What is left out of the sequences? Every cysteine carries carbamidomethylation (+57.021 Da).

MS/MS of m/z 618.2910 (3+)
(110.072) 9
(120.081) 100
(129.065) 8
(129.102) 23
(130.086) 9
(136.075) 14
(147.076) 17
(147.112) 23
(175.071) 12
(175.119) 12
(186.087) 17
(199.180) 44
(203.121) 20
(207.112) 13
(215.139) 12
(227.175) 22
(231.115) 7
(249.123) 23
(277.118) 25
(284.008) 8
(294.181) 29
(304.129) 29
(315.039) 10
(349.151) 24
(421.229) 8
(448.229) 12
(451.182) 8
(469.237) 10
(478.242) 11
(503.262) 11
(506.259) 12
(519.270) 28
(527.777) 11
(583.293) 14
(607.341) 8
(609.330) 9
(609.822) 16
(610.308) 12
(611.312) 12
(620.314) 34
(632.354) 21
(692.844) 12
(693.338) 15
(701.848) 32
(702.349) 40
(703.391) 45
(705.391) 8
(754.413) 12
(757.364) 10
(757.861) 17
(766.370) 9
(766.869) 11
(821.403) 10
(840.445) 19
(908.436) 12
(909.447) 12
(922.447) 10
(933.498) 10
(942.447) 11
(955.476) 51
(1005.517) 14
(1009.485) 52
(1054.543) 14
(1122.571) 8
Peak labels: y1 175.119, y4 448.229, y5 519.270, y6 632.354, y7 703.391, y8 840.445, y9 955.476, y9^2+ 478.242, y10 1054.543, y10^2+ 527.777, y12^2+ 620.314, y13^2+ 701.848, y14^2+ 766.370, b2 175.071, b4 451.182, y11-NH3^2+ 583.293, y13-NH3^2+ 693.338, y14-H2O^2+ 757.364, y14-NH3^2+ 757.861, b3-H2O 304.129, a2 147.076, internal GQ 186.087, internal FE-CO 249.123, internal FE 277.118, internal YGQ 349.151, imm(H) 110.072, imm(F) 120.081, imm(Y) 136.075, y13^2+ 13C 702.349, y14^2+ 13C 766.869
Matches:
1) SSFEYGQVN(+0.98)HALAAAMR [confident]
Molecular formula: C80H121N23O26S; Monoisotopic mass: 1851.8574 Da; Error: -3.3 ppm; Matched intensity: 58%; Protein: Gamma-tubulin complex component 2 (TUBGCP2, Q9BSJ2); Protein positions: 281-297; Order not shown by the fragments: G6-Q7, A14-M16

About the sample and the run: The sample was taken from Homo sapiens. Digestion protease: trypsin. Which fragmentation method? HCD.